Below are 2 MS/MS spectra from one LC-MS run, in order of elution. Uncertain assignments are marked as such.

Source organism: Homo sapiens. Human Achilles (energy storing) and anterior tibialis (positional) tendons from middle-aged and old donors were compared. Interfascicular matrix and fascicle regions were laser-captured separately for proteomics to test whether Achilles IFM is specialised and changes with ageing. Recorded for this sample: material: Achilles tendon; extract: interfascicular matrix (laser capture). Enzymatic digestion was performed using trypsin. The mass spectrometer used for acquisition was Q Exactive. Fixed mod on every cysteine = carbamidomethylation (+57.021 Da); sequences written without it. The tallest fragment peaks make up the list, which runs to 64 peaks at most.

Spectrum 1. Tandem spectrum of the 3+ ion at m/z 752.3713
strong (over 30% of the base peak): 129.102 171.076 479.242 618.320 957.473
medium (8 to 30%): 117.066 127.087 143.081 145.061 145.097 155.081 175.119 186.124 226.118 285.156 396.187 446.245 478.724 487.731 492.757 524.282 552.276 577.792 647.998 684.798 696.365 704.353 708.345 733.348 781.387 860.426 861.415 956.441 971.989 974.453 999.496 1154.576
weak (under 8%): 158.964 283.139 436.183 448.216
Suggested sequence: GSP(ox)GP(ox)QGVKGESGKPGANGLSGER
Probability: 0.40
Alternatives: none close
Labelled peaks:
y_1: 175.119
y_4: 448.216
y_6: 618.320
y_9: 860.426
y_10: 957.473
y_10^2: 479.242
y_15^2: 708.345
y_21^2: 999.496
y_22^3: 704.353
b_2: 145.061
a_2: 117.066
int(PGA): 226.118
int(QGV): 285.156

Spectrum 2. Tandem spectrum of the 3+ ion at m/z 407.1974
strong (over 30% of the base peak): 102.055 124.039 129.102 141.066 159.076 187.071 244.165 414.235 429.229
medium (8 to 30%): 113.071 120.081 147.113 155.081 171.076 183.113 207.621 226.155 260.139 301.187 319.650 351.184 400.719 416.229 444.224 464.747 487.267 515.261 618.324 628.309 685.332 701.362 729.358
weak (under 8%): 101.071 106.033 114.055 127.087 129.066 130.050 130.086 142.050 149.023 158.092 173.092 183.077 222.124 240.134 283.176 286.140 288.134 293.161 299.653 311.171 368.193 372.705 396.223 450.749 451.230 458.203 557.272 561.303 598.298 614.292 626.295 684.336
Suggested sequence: GQP(ox)GVM(ox)GFP(ox)GPK
Probability: 0.70
Alternatives: none close
Labelled peaks:
y_1: 147.113
y_2: 244.165
y_3: 301.187
y_4: 414.235
y_4^2: 207.621
y_5: 561.303
y_6: 618.324
y_1-H2O: 129.102
y_1-NH3: 130.086
y_2-H2O: 226.155
y_3-H2O: 283.176
y_4-H2O: 396.223
y_7-CH4SO: 701.362
a_2: 158.092
imm. Q: 101.071
imm. F: 120.081